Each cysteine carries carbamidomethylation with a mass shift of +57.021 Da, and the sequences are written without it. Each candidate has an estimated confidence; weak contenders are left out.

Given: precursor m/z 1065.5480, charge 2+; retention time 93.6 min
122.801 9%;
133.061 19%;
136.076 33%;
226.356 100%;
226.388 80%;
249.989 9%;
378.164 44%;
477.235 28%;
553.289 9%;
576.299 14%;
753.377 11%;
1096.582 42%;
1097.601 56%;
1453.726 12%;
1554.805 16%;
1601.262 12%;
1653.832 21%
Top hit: DVYVVTDQ(+0.98)IPVFVTMFQK (fairly confident)
Modifications: deamidation on Q8; Molecular formula: C100H152N20O29S; Backbone bonds with an ion: 6 of 17; Source protein: Transmembrane glycoprotein NMB (GPNMB, Q14956); Position in protein: 228-245; Taxon: Homo sapiens; Precursor neutral mass: 2129.081 Da
Ions assigned: 378.164 b3, 1096.582 y9, 136.076 imm. Y, 477.235 b4, 1653.832 y14, 1554.805 y13, 576.299 b5, 1453.726 y12, 553.289 y4

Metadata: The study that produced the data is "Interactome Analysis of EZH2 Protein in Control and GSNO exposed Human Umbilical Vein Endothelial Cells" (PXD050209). Sample from Homo sapiens. Sample details: strain: HUVEC; material: endothelial cell lysate; extract: EZH2 immunoprecipitate. The digestion used trypsin. Measured on Orbitrap Exploris 240 (HCD).